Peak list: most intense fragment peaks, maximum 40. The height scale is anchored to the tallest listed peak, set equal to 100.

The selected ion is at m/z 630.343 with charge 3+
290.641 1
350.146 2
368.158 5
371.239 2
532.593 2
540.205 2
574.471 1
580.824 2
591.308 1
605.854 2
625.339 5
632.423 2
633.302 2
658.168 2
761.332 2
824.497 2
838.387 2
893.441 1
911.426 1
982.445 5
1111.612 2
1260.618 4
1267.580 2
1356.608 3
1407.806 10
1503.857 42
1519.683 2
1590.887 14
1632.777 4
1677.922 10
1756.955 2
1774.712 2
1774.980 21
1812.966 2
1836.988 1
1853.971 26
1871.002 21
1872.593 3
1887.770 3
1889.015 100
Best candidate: NPSSPPVVDTAHGK(hib)VLGK
Probability: 0.30
Not ruled out: NPSSPPVVDTAHGKVLGK(hib) [0.05]
The fragments leave the site open.
Fragment ions (top candidate):
824.497  y7+
1111.612  y10+
1503.857  y14+
1590.887  y15+
1677.922  y16+
1774.980  y17+
893.441  b9+
1756.955  y17-H2O+
368.158  b4-H2O+
1889.015  p+

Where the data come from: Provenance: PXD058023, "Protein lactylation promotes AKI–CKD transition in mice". Sample organism: Mus musculus. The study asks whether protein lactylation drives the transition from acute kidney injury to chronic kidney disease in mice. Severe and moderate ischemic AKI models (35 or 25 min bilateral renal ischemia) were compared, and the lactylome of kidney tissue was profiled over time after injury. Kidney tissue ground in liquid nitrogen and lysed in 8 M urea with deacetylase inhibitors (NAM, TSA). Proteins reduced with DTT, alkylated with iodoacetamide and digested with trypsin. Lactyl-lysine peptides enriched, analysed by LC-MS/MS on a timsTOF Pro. Conditions of this sample: material: kidney. Digestion protease: trypsin. Note that the instrument was timsTOF Pro. Multiply charged fragments may be listed at their singly charged m/z, since the data were charge-deconvoluted.